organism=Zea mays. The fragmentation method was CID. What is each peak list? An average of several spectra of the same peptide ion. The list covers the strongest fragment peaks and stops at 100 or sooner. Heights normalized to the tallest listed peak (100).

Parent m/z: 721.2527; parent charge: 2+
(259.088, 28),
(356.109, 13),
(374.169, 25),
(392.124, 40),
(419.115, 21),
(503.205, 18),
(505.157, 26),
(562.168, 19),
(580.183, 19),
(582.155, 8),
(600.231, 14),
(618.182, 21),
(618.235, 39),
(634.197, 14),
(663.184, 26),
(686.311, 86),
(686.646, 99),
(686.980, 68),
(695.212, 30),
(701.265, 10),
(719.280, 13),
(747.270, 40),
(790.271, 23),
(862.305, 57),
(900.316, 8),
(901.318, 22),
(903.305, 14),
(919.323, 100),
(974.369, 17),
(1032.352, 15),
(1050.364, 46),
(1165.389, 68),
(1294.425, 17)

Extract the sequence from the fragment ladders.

For the precursor at m/z 721.2527 in charge state 2+, the neutral mass is 1440.491 Da.

From a start of water plus a proton (19.018), the y ions read from the C-terminal end:
y? 392.124: +373.106 = an unassigned stretch
y? 580.183: +188.059 = a gap that could be G + M
y? 695.212: +115.029 = D
Final y -> MH+: 746.29 = an unassigned stretch

b-ion ladder, read starting at the N-terminus, from a single proton (1.007):
b? 374.169: +373.162 = an unassigned stretch
b? 503.205: +129.036 = E
b? 618.235: +115.030 = D
b? 747.270: +129.035 = E
b? 862.305: +115.035 = D
b? 919.323: +57.018 = G
b? 1050.364: +131.041 = M
b? 1165.389: +115.025 = D
b? 1294.425: +129.036 = E
Going from the last b ion to the whole peptide (MH+ minus water): 129.06 = E

Together the steps give [gap 373.162]EDEDGMDEE, with each open stretch written as its mass.

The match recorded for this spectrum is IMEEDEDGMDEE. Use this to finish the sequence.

Gap 373.162 -> IME (373.167)
The peptide's calculated mass is 1440.491 Da.

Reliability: very high, 99%
Explained peaks:
y3	392.124
y5	580.183
y6	695.212
b3	374.169
b4	503.205
b5	618.235
b6	747.270
b7	862.305
b8	919.323
b9	1050.364
b10	1165.389
b11	1294.425
y2-H2O	259.088
y4-H2O	505.157
y5-H2O	562.168
b5-H2O	600.231
b8-H2O	901.318
b9-H2O	1032.352
a6	719.280
internal DGMD	419.115